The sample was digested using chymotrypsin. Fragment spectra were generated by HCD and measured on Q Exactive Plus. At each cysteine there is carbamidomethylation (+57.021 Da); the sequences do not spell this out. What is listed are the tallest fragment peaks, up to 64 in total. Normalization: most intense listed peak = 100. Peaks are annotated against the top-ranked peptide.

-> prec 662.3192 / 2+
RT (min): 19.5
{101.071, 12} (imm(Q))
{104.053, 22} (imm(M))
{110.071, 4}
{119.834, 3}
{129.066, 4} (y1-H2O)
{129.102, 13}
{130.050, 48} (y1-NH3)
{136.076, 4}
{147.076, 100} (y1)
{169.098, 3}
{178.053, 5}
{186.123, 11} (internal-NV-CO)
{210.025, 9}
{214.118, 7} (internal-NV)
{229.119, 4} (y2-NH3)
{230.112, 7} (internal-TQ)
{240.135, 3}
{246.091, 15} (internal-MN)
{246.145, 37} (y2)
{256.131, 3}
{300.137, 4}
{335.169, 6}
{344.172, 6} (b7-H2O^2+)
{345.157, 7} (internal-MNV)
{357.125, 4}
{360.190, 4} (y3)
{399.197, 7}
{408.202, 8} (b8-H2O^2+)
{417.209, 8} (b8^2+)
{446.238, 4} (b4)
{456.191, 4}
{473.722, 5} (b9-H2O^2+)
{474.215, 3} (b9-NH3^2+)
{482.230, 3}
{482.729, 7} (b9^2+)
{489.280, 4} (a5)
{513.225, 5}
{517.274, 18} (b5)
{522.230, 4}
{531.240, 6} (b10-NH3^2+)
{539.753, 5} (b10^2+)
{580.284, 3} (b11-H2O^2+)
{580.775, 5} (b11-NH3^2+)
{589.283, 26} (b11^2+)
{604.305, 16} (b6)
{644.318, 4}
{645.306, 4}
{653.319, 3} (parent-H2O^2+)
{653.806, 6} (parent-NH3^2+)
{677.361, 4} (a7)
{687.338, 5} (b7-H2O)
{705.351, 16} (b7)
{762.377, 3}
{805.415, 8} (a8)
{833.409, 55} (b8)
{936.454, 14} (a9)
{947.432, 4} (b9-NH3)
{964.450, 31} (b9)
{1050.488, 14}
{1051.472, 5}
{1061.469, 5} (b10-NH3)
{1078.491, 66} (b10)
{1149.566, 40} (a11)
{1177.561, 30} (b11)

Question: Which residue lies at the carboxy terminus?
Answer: Q = glutamine.

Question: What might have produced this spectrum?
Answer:
1) SRTTASTQMNVQ: 99%

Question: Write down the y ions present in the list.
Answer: y1, y2 and y3.

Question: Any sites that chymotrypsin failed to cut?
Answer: Zero missed sites.

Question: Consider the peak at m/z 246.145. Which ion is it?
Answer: m/z 246.145 represents y2, namely the last 2 residues (VQ), charge 1+.

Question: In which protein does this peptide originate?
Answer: Kinesin-like protein KIF21A (KIF21A, Q7Z4S6), residues 211 to 222; the same sequence is also encoded elsewhere (other genes: 1).